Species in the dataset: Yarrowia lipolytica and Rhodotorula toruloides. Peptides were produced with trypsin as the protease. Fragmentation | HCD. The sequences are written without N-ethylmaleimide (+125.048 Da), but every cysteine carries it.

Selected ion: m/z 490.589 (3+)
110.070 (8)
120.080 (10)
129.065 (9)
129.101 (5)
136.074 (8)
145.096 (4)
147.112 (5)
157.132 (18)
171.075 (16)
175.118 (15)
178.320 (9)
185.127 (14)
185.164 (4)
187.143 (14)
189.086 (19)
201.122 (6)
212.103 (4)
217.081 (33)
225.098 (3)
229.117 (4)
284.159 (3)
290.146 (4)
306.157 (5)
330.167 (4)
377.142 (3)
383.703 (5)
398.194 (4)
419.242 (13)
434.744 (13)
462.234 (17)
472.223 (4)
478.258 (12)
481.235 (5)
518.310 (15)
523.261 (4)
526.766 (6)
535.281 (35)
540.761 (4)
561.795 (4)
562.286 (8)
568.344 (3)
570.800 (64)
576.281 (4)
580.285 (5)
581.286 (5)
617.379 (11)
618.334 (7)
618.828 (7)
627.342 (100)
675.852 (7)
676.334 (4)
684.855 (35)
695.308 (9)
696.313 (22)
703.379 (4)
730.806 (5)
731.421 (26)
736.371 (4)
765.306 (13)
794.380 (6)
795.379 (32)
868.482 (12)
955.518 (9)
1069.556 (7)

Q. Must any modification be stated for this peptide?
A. None to report.

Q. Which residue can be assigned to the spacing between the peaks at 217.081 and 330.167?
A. The observed gap, 113.086, agrees with the residue mass of leucine or isoleucine (L/I), 113.084.

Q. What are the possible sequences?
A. TDLANSHNVVLMR [near certain, 99%]

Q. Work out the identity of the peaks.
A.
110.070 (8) imm(H)
120.080 (10) unknown
129.065 (9) unknown
129.101 (5) unknown
136.074 (8) unknown
145.096 (4) unknown
147.112 (5) unknown
157.132 (18) internal-LA-CO
171.075 (16) unknown
175.118 (15) y1
178.320 (9) unknown
185.127 (14) internal-LA
185.164 (4) unknown
187.143 (14) unknown
189.086 (19) a2
201.122 (6) internal-DL-CO
212.103 (4) unknown
217.081 (33) b2
225.098 (3) internal-SH
229.117 (4) internal-DL
284.159 (3) unknown
290.146 (4) unknown
306.157 (5) y2
330.167 (4) b3
377.142 (3) unknown
383.703 (5) unknown
398.194 (4) unknown
419.242 (13) y3
434.744 (13) y7(2+)
462.234 (17) unknown
472.223 (4) unknown
478.258 (12) y8(2+)
481.235 (5) unknown
518.310 (15) y4
523.261 (4) unknown
526.766 (6) y9-NH3(2+)
535.281 (35) y9(2+)
540.761 (4) unknown
561.795 (4) y10-H2O(2+)
562.286 (8) y10-NH3(2+)
568.344 (3) unknown
570.800 (64) y10(2+)
576.281 (4) unknown
580.285 (5) unknown
581.286 (5) unknown
617.379 (11) y5
618.334 (7) y11-H2O(2+)
618.828 (7) y11-NH3(2+)
627.342 (100) y11(2+)
675.852 (7) y12-H2O(2+)
676.334 (4) unknown
684.855 (35) y12(2+)
695.308 (9) unknown
696.313 (22) unknown
703.379 (4) unknown
730.806 (5) unknown
731.421 (26) y6
736.371 (4) unknown
765.306 (13) unknown
794.380 (6) unknown
795.379 (32) unknown
868.482 (12) y7
955.518 (9) y8
1069.556 (7) y9